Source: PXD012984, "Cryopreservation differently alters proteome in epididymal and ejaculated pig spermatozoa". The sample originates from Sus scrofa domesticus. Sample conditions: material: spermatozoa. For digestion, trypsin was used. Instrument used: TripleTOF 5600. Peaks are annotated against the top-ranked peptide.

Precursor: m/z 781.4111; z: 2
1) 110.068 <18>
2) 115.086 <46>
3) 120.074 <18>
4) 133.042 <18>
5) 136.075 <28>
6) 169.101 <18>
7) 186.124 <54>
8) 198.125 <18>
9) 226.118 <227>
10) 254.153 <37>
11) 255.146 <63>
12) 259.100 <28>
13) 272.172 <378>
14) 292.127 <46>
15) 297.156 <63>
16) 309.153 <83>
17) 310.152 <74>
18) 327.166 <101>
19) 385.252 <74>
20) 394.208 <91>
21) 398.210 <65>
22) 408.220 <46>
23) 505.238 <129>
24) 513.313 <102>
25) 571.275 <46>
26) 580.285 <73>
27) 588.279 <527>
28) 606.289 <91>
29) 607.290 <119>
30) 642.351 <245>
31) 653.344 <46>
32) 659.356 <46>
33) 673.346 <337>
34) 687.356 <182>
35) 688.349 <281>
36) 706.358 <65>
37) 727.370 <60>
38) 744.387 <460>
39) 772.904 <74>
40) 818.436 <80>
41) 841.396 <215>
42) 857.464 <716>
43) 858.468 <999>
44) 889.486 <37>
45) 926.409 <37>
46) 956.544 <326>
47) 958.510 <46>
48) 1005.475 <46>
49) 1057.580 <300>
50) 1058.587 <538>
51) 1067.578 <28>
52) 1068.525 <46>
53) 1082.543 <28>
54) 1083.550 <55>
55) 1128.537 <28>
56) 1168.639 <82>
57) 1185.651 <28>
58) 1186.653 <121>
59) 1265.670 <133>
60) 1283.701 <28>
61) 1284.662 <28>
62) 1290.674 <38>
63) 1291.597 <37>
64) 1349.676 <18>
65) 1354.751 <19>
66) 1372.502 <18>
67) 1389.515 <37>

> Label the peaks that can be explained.
133.042 -> imm C(cam) | 198.125 -> internal PQ-CO | 226.118 -> internal PQ | 255.146 -> y2-NH3 | 272.172 -> y2 | 297.156 -> internal APQ | 327.166 -> internal PQT | 385.252 -> y3 | 394.208 -> internal PAPQ | 505.238 -> b5 | 513.313 -> y4 | 588.279 -> b6-H2O | 606.289 -> b6 | 673.346 -> y5 | 687.356 -> b7-H2O | 727.370 -> y6-NH3 | 744.387 -> y6 | 772.904 -> precursor-NH3(2+) | 818.436 -> b8 | 857.464 -> y7 | 889.486 -> b9 | 956.544 -> y8 | 1057.580 -> y9 | 1185.651 -> y10 | 1265.670 -> y11-NH3 | 1290.674 -> b12

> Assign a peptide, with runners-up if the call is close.
[-17.0265]-QPAPQTVLAC[+57.0215]QLPR [99%]

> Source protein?
Tektin (LOC110259951, A0A4X1SYW5), residues 11 to 24 (shared; other genes: 1).

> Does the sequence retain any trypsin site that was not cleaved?
The peptide contains none.